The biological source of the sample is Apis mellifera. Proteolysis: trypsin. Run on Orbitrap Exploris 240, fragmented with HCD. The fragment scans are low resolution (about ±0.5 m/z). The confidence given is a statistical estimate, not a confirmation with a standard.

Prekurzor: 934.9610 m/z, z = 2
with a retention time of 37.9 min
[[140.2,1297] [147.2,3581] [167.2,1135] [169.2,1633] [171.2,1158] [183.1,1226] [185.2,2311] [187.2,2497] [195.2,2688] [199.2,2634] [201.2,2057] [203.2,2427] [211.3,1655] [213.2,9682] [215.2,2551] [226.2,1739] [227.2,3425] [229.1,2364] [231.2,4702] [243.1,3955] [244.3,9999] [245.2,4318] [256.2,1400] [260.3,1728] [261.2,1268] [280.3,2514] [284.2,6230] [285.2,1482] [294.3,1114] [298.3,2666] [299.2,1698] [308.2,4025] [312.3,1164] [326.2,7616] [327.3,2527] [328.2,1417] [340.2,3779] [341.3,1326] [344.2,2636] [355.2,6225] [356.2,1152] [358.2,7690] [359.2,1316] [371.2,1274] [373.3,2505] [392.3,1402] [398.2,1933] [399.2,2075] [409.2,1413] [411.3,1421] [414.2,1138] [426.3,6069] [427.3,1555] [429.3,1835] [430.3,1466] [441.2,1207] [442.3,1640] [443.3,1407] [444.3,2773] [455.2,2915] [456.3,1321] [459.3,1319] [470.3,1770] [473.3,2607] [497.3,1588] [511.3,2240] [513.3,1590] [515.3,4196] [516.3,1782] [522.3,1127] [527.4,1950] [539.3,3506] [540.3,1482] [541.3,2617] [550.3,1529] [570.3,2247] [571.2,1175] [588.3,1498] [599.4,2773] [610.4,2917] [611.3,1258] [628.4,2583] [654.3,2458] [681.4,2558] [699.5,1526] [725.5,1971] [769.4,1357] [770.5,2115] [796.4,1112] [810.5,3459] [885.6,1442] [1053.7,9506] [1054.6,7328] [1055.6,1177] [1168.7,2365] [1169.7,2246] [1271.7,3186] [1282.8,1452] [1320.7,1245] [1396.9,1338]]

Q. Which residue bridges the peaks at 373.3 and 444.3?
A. A residue mass of 71.0, that of alanine (A), matches the observed gap of 71.0.

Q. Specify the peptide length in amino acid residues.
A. The peptide has 18 residues.

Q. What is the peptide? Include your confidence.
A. ETIEDLDPADAALAAEPK
Certainty: secure

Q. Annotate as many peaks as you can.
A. 244.3 -> y2; 213.2 -> b2-18; 1053.7 -> y11; 326.2 -> b3-18; 1054.6 -> y11 isotope; 355.2 -> y3-18; 426.3 -> y4-18; 231.2 -> b2; 515.3 -> y5; 147.2 -> y1; 455.2 -> b4-18; 444.3 -> y4; 344.2 -> b3; 473.3 -> b4; 628.4 -> y6; 681.4 -> y7-18; 373.3 -> y3; 203.2 -> a2; 1168.7 -> y12; 570.3 -> b5-18; 770.5 -> y8; 527.4 -> y11(2+); 516.3 -> y5 isotope; 226.2 -> y2-18; 497.3 -> y5-18; 699.5 -> y7; 588.3 -> b5; 885.6 -> y9; 1396.9 -> y14